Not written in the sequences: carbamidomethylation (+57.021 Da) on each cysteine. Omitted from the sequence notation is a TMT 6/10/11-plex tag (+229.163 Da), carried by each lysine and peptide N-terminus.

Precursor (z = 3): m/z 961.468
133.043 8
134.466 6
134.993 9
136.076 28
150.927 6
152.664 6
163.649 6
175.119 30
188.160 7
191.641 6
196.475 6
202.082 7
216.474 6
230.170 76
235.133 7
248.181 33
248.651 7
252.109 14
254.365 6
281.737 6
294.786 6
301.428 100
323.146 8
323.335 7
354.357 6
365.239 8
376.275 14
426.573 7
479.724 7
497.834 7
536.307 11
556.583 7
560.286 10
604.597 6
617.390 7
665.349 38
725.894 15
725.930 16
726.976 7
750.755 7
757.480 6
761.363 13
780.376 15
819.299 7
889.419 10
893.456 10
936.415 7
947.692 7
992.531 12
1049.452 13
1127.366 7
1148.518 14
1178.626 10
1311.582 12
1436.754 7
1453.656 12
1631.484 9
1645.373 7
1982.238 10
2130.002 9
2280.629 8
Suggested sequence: ESNSNQCVYAAHNSVVIDECK, 99%
Mods: only the fixed ones; Formula: C114[13C]8H194N32[15N]2O42S2; Monoisotopic mass: 2881.3740 Da; Share of listed intensity explained: 40%; Bonds covered: 14 of 20; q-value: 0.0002; Observed mass: 2881.382 Da
Peak assignments:
- 376.275: y1
- 536.307: y2
- 665.349: y3
- 780.376: y4
- 893.456: y5
- 992.531: y6
- 1178.626: y8
- 560.286: b3
- 761.363: b5
- 889.419: b6
- 1049.452: b7
- 1148.518: b8
- 1311.582: b9
- 1453.656: b11
- 323.146: AHN internal
- 133.043: imm. C(cam)
- 136.076: imm. Y
- 230.170: whole tag

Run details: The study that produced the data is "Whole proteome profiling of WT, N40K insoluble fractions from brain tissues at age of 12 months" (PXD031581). Source species: Mus musculus. The sample: run type: fraction series; material: hippocampus; time: 12 months of age; extract: RIPA-insoluble fraction (8 M urea, 2% SDS); tmt mix: wild type and N40K transgenic; fraction: 25. For digestion, trypsin was used. Fragmentation: HCD; instrument: Q Exactive HF.